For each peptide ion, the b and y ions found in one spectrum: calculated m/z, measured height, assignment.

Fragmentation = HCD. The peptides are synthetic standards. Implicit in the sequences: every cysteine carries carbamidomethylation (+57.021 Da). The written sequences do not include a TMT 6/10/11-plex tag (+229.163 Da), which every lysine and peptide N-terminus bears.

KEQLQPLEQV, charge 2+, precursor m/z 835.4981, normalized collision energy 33
118.086 2 y1
246.145 6 y2
375.187 2 y3
543.340 100 b5^2+
585.324 22 y5
587.428 6 b1
591.866 15 b6^2+
648.408 35 b7^2+
712.929 55 b8^2+
716.471 5 b2
776.959 25 b9^2+
844.529 10 b3
957.613 14 b4
1085.672 47 b5
1295.809 4 b7
1424.851 4 b8

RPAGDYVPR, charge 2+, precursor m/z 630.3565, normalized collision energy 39
175.119 21 y1
272.172 37 y2
363.708 43 b5^2+
371.240 5 y3
386.271 57 b1
445.240 20 b6^2+
494.774 19 b7^2+
534.303 100 y4
726.410 69 b5
874.442 77 y8
889.473 18 b6
988.541 16 b7

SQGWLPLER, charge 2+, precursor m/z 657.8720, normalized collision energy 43
175.119 100 y1
304.162 8 y2
317.202 26 b1
445.261 20 b2
502.282 58 b3
514.298 42 y4
627.382 10 y5
688.362 79 b4
801.446 45 b5
813.462 4 y6
870.483 12 y7
898.498 2 b6
998.542 6 y8
1011.582 2 b7

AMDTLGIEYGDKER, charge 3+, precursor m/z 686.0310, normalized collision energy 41
175.119 72 y1
301.207 41 b1
304.162 8 y2
331.213 47 y3^2+
388.727 4 y4^2+
417.238 6 y5^2+
432.248 21 b2
498.769 25 y6^2+
547.275 100 b3
563.291 6 y7^2+
619.833 3 y8^2+
648.322 81 b4
661.419 29 y3
704.885 5 y10^2+
755.409 11 y11^2+
761.406 22 b5
776.446 5 y4
812.923 3 y12^2+
818.428 86 b6
833.468 14 y5
878.443 6 y13^2+
931.512 14 b7
996.531 21 y6
1060.555 14 b8
1125.574 17 y7
1223.618 2 b9
1238.658 6 y8
1280.639 2 b10
1295.679 21 y9
1395.666 5 b11
1408.763 7 y10
1509.811 3 y11
1624.838 2 y12

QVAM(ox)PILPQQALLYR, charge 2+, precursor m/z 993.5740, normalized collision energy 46
175.119 22 y1
338.182 7 y2
358.229 100 b1
451.266 4 y3
457.297 48 b2
528.334 45 b3
564.350 3 y4
635.388 5 y5
675.370 8 b4
763.446 2 y6
885.507 1 b6
891.505 1 y7
988.557 10 y8
998.591 1 b7
1101.641 3 y9
1311.778 6 y11

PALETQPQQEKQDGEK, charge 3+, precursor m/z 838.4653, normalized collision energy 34
327.223 2 b1
376.276 33 y1
398.260 39 b2
505.318 4 y2
511.344 29 b3
562.340 100 y3
581.845 28 y6^2+
640.387 42 b4
646.367 12 y7^2+
677.367 17 y4
710.396 11 y8^2+
741.434 22 b5
774.425 12 y9^2+
805.425 17 y5
822.951 94 y10^2+
854.985 19 b11^2+
869.493 61 b6
886.981 5 y11^2+
919.015 11 b12^2+
937.505 27 y12^2+
976.528 67 b13^2+
1002.026 19 y13^2+
1058.568 11 y14^2+
1069.560 11 b15^2+
1094.087 7 y15^2+
1094.604 10 b8
1162.683 8 y6
1351.706 4 b10
1644.896 8 y10

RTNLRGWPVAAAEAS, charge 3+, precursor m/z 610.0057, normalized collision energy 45
106.050 56 y1
177.087 31 y2
386.271 9 b1
435.777 12 b5^2+
464.288 11 b6^2+
557.328 14 b7^2+
601.362 5 b3
605.854 22 b8^2+
655.388 65 b9^2+
690.907 100 b10^2+
714.446 3 b4
726.425 58 b11^2+
761.944 15 b12^2+
826.465 8 b13^2+